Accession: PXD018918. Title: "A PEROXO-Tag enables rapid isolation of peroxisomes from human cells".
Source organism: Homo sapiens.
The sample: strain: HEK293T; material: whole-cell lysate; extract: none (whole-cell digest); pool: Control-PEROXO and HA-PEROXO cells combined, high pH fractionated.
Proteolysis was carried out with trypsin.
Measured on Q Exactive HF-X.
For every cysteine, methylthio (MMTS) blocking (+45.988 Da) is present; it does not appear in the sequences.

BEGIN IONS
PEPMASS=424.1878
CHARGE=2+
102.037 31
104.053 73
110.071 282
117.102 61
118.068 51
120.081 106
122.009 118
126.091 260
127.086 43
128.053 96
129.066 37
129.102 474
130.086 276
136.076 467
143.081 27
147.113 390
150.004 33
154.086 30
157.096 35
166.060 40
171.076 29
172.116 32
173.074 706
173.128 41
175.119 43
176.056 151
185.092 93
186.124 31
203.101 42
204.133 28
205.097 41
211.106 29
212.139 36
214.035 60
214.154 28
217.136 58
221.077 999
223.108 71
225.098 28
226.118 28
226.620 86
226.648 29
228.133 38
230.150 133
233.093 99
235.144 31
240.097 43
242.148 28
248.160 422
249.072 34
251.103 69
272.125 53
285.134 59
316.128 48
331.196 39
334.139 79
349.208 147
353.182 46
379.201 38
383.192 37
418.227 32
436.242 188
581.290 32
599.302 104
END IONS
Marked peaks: 147.113 (y1), 248.160 (y2), 349.208 (y3), 436.242 (y4), 599.302 (y5), 249.072 (b2), 129.102 (y1-H2O), 130.086 (y1-NH3), 230.150 (y2-H2O), 331.196 (y3-H2O), 418.227 (y4-H2O), 581.290 (y5-H2O), 122.009 (a1), 221.077 (a2), 185.092 (internal TT-H2O), 203.101 (internal TT), 223.108 (internal YS-CO), 233.093 (internal YS-H2O), 251.103 (internal YS), 136.076 (immonium Y)
Proposed peptide: CVYSTTK - 0.99
PTMs: only the fixed ones | Formula: C35H58N8O12S2 | Theoretical neutral mass: 846.3616 Da | Mass error: -0.6 ppm | Intensity explained: 57% | Backbone bonds with an ion: 5 of 6 | Organism: Homo sapiens | Neutral mass: 846.361 Da | Residues whose order the peaks leave open: C1-V2